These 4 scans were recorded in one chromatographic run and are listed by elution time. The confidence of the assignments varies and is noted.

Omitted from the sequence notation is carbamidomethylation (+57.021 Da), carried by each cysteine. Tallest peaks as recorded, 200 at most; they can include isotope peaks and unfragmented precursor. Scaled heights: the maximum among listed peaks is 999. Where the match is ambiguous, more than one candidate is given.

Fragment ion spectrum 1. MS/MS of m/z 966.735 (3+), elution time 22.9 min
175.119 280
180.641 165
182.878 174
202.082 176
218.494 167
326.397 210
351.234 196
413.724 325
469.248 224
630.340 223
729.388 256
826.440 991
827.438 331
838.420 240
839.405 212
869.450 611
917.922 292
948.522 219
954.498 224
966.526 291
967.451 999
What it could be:
1. SNS(ph)PENRVPTQQS(ph)EDDQPPEEAKR, probability 35%
2. SNS(ph)PENRVPT(ph)QQSEDDQPPEEAKR, probability 15%
Peak identities, assuming the first: y1 at 175.119; b2 at 202.082; y7++ at 413.724; y6 at 729.388; y7 at 826.440; y7 isotope at 827.438; y8 at 954.498

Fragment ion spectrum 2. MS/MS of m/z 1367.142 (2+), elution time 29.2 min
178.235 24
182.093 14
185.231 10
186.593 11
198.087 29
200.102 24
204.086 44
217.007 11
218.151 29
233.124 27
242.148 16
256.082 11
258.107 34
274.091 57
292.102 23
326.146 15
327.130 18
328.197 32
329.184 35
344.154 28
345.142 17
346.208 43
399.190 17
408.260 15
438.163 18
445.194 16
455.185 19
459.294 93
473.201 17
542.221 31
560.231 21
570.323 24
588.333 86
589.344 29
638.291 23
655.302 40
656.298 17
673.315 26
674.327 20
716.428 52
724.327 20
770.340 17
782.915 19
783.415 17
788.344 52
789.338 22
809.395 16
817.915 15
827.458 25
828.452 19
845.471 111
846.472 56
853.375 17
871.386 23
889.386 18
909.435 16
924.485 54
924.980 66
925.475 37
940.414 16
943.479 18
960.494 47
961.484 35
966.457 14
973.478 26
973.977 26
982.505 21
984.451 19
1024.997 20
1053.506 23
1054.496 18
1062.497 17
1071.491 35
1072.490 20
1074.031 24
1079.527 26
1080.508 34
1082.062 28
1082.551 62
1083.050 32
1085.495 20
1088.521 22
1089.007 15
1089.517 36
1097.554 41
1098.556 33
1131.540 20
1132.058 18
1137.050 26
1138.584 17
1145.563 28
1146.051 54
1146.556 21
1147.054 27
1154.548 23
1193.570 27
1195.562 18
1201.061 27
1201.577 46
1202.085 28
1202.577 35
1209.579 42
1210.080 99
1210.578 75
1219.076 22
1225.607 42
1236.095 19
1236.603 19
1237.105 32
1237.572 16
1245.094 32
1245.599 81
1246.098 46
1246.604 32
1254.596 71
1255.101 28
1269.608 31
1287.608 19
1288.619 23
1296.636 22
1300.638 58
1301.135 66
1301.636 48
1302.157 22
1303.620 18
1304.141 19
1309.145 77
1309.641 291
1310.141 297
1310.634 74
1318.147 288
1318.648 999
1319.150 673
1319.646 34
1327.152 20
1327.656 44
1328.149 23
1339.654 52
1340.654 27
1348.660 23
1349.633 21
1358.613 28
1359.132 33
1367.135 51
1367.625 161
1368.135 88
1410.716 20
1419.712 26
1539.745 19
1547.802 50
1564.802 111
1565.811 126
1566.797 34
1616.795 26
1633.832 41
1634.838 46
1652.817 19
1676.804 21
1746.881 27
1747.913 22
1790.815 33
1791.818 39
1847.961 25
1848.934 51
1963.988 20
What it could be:
1. GSAQESLDTIS(ph)PKNQHDEKELQAK, probability 85%
2. GSAQESLDT(ph)ISPKNQHDEKELQAK, probability 10%
Order taken from the database: G1-Q4, I10-S11, P12-K13, A23-K24
Peak identities, assuming the first: b3-H2O at 198.087; y2 at 218.151; b4-H2O at 326.146; b4-NH3 at 327.130; y3-H2O at 328.197; y3-NH3 at 329.184; b4 at 344.154; int. QES at 345.142; y3 at 346.208; int. ESLD at 445.194; b5-H2O at 455.185; y4 at 459.294; b5 at 473.201; b6-H2O at 542.221; b6 at 560.231; y5-H2O at 570.323; y5 at 588.333; b7-H2O at 655.302; b7 at 673.315; y6 at 716.428; b8-H2O at 770.340; y13++ at 782.915; y13++ isotope at 783.415; b8 at 788.344; y7-H2O at 827.458; y7 at 845.471; y7 isotope at 846.472; b9-H2O at 871.386; b9 at 889.386; y16-H3PO4++ at 924.485; y16-H3PO4++ isotope at 924.980; y16-H3PO4++ 2nd isotope at 925.475; y8-NH3 at 943.479; y8 at 960.494; y16++ at 973.478; y16++ isotope at 973.977; b10-H2O at 984.451; b11-H3PO4 at 1071.491; b11-H3PO4 isotope at 1072.490; y19-H3PO4++ at 1082.062; b20-H3PO4++ at 1089.007; b20-H3PO4++ isotope at 1089.517; y9 at 1097.554; y9 isotope at 1098.556; b21-H3PO4++ at 1145.563; y20++ at 1195.562; b22-H3PO4++ at 1209.579; b22-H3PO4++ isotope at 1210.080; b22-H3PO4++ 2nd isotope at 1210.578; y10 at 1225.607; b23-H3PO4++ at 1245.094; b23-H3PO4++ isotope at 1245.599; b23-H3PO4++ 2nd isotope at 1246.098; b23-H3PO4++ 3rd isotope at 1246.604; b13-H3PO4 at 1296.636; parent-H3PO4++ at 1318.147; y11 at 1339.654; y11 isotope at 1340.654; parent-NH3++ at 1358.613; parent++ at 1367.135; parent++ isotope at 1367.625; parent++ 2nd isotope at 1368.135; y13-NH3 at 1547.802; y13 at 1564.802; y13 isotope at 1565.811; y14-H3PO4 at 1633.832; y14-H3PO4 isotope at 1634.838; y15-H3PO4 at 1746.881; b17-H3PO4 at 1790.815; b17-H3PO4 isotope at 1791.818; y16-H3PO4 at 1847.961

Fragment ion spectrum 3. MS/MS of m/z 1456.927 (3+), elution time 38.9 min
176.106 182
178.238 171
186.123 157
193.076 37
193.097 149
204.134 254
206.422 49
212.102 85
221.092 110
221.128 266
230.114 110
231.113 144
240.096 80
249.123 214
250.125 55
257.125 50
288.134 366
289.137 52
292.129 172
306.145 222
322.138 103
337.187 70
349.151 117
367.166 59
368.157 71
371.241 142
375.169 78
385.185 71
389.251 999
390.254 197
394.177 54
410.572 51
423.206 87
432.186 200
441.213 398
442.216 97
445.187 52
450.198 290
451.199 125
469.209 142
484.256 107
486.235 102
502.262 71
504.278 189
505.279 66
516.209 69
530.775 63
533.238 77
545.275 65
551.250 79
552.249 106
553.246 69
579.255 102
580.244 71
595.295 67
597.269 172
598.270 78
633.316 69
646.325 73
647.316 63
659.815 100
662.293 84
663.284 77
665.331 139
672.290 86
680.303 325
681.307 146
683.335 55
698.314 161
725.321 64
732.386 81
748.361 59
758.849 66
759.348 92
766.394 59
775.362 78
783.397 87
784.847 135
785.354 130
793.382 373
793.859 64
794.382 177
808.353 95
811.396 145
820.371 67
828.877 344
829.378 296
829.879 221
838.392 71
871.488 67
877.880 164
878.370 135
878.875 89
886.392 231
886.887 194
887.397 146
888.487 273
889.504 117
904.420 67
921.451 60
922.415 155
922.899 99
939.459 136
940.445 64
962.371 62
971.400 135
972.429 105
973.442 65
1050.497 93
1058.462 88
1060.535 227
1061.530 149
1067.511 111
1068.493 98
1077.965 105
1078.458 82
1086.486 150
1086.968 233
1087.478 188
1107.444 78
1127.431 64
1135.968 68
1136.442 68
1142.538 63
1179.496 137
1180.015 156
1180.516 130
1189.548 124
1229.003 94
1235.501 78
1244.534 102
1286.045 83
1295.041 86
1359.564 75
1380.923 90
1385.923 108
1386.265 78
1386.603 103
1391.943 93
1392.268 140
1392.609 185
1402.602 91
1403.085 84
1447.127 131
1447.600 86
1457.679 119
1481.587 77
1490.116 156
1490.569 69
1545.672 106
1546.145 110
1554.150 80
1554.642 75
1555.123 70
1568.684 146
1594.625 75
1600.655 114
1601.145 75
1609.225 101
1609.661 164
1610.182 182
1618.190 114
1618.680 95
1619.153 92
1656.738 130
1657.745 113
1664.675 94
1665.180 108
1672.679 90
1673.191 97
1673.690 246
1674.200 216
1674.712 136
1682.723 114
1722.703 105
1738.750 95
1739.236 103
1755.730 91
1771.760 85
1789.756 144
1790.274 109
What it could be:
1. FTGYQTIQQQS(ph)S(ph)SETEGEGGNTADASSEEEGDRVEDGKGK, probability 5%
2. FTGYQTIQQQS(ph)SS(ph)ETEGEGGNTADASSEEEGDRVEDGKGK, probability 5%
3. FTGYQTIQQQSS(ph)S(ph)ETEGEGGNTADASSEEEGDRVEDGKGK, probability 5%
4. FTGYQTIQQQSSS(ph)ETEGEGGNTADAS(ph)SEEEGDRVEDGKGK, probability 5%
Peak identities, assuming the first: y2-H2O at 186.123; y2 at 204.134; a2 at 221.128; b2-H2O at 231.113; b2 at 249.123; b2 isotope at 250.125; b3-H2O at 288.134; b3-H2O isotope at 289.137; b3 at 306.145; int. TGY at 322.138; int. GYQ at 349.151; y4-H2O at 371.241; int. QQQ at 385.185; y4 at 389.251; y4 isotope at 390.254; a4 at 441.213; a4 isotope at 442.216; int. TGYQ at 450.198; int. TGYQ isotope at 451.199; b4 at 469.209; y9++ at 502.262; y5 at 504.278; y5 isotope at 505.279; y10++ at 530.775; b5-H2O at 579.255; b5-NH3 at 580.244; y11++ at 595.295; b5 at 597.269; b5 isotope at 598.270; y6 at 633.316; y12++ at 659.815; b6-H2O at 680.303; b6-H2O isotope at 681.307; b6 at 698.314; y7 at 732.386; y14-H2O++ at 758.849; y14-NH3++ at 759.348; b7-H2O at 793.382; b7-H2O isotope at 794.382; b7 at 811.396; y8 at 888.487; b8-H2O at 921.451; b8 at 939.459; b9-NH3 at 1050.497; y10 at 1060.535; y10 isotope at 1061.530; b9 at 1067.511; y17-H2O at 1789.756

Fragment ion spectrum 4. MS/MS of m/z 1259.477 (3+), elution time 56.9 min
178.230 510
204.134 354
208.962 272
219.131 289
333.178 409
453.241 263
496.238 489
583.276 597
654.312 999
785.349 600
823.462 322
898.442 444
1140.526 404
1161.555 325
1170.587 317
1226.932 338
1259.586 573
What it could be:
1. VTDCGS(ph)PEDSGPQDEPSYCNSEDSGQLMASYEGK, probability 20%
2. VTDCGSPEDSGPQDEPSYCNSEDS(ph)GQLMASYEGK, probability 15%
3. VTDCGSPEDSGPQDEPS(ph)YCNSEDSGQLMASYEGK, probability 5%
4. VTDCGSPEDSGPQDEPSYCNS(ph)EDSGQLMASYEGK, probability 5%
Peak identities, assuming the first: y2 at 204.134; y3 at 333.178; y4 at 496.238; y5 at 583.276; y6 at 654.312; y7 at 785.349; y8 at 898.442

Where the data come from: The origin of the sample is Mus musculus. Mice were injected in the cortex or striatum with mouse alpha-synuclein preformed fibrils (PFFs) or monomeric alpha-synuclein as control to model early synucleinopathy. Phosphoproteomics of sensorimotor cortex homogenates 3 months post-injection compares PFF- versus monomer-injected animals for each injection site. Digestion enzyme: trypsin. Instrument: Orbitrap Fusion Lumos (fragmentation by HCD).